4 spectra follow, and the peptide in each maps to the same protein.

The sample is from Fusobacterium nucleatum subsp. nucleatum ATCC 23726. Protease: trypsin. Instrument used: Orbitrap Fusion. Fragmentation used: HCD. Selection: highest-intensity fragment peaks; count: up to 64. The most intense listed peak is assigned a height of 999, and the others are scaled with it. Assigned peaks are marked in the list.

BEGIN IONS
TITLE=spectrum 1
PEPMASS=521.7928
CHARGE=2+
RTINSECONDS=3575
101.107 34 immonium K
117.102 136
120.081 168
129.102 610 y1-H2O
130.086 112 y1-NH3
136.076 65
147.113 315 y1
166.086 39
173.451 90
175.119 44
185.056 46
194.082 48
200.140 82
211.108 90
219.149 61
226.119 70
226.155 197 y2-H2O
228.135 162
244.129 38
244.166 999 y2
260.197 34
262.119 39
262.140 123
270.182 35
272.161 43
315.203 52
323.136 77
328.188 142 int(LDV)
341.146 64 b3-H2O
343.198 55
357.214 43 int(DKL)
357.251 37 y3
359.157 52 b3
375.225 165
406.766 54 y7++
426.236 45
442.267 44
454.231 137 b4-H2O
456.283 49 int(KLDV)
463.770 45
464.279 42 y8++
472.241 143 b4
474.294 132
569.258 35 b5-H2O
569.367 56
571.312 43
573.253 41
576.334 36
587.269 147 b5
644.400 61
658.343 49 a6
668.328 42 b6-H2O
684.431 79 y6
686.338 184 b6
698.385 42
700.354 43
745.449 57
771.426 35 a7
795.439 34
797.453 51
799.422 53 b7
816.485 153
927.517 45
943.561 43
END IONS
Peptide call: DDKLDVIPK
Confidence: 99%

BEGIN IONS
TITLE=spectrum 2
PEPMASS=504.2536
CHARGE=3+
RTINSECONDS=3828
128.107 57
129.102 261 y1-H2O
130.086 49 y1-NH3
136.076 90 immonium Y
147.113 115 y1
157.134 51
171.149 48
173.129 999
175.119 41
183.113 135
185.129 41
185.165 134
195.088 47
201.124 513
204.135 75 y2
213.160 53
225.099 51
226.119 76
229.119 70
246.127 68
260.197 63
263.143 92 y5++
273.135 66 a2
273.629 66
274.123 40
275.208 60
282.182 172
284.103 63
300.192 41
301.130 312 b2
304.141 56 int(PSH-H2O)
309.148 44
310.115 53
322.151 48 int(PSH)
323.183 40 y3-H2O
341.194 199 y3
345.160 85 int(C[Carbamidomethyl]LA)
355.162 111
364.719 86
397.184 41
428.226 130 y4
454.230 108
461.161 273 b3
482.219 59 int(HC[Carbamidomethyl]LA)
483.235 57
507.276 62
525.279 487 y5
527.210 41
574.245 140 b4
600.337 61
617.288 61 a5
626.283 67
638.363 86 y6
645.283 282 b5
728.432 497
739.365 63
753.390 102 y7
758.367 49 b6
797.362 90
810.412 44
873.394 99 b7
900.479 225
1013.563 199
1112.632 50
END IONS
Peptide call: YHC[Carbamidomethyl]LAIDLPSHGK
Confidence: 99%

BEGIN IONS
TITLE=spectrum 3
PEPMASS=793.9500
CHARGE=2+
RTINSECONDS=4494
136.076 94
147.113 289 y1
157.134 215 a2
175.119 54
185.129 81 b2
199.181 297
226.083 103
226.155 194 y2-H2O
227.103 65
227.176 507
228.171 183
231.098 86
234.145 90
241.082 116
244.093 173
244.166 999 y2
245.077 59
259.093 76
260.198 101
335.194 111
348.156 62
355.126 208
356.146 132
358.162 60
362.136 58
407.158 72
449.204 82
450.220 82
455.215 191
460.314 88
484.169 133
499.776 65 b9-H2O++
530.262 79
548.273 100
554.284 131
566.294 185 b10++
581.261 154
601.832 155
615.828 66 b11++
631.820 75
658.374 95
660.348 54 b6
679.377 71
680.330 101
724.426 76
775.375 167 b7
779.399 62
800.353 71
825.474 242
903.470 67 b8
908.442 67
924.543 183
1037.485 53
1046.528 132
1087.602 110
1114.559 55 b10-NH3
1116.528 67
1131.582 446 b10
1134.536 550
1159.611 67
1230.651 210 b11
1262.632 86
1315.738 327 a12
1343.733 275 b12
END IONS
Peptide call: AIFGRDDKLDVIPK
Confidence: 99%
Further peaks fit a co-eluting peptide: EENEYVTTYTVIK, 2+, precursor 794.89. Ions: b2 at 259.093, y2 at 260.198, y4 at 460.314, y6 at 724.426, y7 at 825.474, y8 at 924.543, y9 at 1087.602

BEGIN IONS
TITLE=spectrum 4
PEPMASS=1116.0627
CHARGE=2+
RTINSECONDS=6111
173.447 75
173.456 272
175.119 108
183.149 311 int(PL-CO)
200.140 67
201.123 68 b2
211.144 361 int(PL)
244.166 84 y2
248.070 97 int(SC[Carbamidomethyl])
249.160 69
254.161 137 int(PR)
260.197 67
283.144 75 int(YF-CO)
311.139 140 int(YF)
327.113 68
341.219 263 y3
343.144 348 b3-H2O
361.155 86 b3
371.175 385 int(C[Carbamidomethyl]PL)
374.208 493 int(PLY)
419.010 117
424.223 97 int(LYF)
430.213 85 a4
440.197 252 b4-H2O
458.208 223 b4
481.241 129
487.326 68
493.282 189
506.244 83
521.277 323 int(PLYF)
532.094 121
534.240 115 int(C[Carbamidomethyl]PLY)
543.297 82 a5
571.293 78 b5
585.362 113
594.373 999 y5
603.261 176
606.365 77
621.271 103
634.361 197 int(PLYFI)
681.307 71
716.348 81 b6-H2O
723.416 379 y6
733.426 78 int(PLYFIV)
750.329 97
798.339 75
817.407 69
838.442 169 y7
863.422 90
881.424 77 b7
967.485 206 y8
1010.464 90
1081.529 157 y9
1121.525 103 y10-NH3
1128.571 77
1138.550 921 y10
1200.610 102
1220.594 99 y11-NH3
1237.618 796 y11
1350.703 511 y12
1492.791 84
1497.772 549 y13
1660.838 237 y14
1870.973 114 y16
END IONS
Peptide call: ISC[Carbamidomethyl]PLYFIVGNEDEPRPPK
Confidence: 99%

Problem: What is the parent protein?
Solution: Hydrolase, alpha/beta domain protein (HMPREF0397_0973, D5RCN8).

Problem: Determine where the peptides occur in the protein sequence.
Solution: YHCLAIDLPSHGK (38-50), AIFGRDDKLDVIPK (186-199), DDKLDVIPK (191-199), ISCPLYFIVGNEDEPRPPK (200-218).

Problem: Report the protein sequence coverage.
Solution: Residues covered: 46; residues in the protein: 260; coverage: 18%.